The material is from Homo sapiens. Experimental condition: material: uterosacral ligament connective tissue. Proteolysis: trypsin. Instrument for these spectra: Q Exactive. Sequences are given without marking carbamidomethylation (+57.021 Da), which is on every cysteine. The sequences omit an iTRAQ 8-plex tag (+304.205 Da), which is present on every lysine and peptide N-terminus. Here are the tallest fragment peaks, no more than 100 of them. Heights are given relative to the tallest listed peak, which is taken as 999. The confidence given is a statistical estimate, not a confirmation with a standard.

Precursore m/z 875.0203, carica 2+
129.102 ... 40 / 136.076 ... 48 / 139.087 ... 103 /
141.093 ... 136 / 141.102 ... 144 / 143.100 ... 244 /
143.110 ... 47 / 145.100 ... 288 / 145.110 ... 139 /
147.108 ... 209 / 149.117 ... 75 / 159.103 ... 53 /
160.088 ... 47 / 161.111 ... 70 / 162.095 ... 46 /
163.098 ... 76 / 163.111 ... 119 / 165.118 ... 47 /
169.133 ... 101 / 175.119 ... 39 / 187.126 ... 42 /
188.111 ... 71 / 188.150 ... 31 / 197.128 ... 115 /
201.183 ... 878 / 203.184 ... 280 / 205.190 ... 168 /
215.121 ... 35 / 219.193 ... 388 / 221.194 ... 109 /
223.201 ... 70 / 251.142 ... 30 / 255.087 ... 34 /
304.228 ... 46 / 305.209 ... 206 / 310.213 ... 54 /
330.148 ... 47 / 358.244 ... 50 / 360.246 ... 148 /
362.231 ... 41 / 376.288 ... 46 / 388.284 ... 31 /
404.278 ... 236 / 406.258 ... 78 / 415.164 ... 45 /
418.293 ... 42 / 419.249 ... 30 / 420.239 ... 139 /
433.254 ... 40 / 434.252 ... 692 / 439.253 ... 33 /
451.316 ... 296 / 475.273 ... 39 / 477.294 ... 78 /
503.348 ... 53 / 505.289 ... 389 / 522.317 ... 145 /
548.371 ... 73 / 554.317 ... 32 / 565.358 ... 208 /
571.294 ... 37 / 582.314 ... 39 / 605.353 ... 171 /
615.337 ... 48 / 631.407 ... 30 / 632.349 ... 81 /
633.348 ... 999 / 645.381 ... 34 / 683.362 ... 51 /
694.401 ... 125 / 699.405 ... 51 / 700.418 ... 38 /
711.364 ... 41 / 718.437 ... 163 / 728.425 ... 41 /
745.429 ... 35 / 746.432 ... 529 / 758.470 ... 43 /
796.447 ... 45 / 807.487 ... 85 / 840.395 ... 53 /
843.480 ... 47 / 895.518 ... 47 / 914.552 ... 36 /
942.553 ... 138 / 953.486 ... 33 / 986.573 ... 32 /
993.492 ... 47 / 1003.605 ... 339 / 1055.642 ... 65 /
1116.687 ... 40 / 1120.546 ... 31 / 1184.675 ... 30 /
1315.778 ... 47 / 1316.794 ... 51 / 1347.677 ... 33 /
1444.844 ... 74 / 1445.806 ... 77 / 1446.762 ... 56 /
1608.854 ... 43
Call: EAQLPVIENK
Conf.: 99%
Molecular formula: C64[13C]14H133N19[15N]2O23 | Precursor error: -1.9 ppm | Share of listed intensity explained: 43% | From protein: Plasminogen (PLG, P00747) | Taxon: Homo sapiens | Neutral mass: 1748.026 Da | Stretches of unproven order: none
Fragment matches: 305.209: whole tag | 310.213: LPV internal | 406.258: a1+ | 434.252: b1+ | 439.253: PVIE internal | 451.316: y1+ | 477.294: a2+ | 505.289: b2+ | 565.358: y2+ | 605.353: a3+ | 615.337: b3-H2O+ | 633.348: b3+ | 694.401: y3+ | 718.437: a4+ | 728.425: b4-H2O+ | 746.432: b4+ | 807.487: y4+ | 843.480: b5+ | 914.552: a6+ | 942.553: b6+ | 986.573: y6-NH3+ | 1003.605: y6+ | 1055.642: b7+ | 1116.687: y7+ | 1184.675: b8+ | 1315.778: y9+
Probably mixed in: GGYTLVSGYPK (2+, m/z 875.50): 548.371: y2+ | 582.314: b3+ | 683.362: b4+ | 796.447: b5+ | 895.518: b6+